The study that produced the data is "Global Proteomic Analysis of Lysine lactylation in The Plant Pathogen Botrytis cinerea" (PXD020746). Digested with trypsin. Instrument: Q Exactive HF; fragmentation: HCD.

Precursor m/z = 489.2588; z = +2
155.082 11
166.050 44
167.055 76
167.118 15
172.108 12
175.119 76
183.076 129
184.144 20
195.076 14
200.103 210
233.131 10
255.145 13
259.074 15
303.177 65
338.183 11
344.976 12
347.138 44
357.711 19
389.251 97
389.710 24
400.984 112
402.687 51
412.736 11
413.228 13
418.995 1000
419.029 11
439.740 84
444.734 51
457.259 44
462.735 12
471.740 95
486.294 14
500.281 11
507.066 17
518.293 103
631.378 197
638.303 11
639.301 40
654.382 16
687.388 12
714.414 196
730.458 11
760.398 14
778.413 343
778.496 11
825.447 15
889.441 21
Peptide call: AQM[+15.9949]LEK[+86.0368]R
Match probability: 85%
Runners-up: none close
Chemical formula: C40H72N12O14S
Precursor mass error: +1.9 ppm
Matched intensity: 46%
Backbone bonds with an ion: 5 of 6
Measured neutral mass: 976.503 Da
Fragment annotation:
172.11 a2
175.12 y1
183.08 b2-17
200.10 b2
347.14 b3
357.71 y5-64(2+)
389.25 y2
389.71 y5(2+)
444.73 y6-18(2+)
457.26 precursor-64(2+)
500.28 y3-18
518.29 y3
631.38 y4
714.41 y5-64
760.40 y5-18
778.41 y5
889.44 y6-17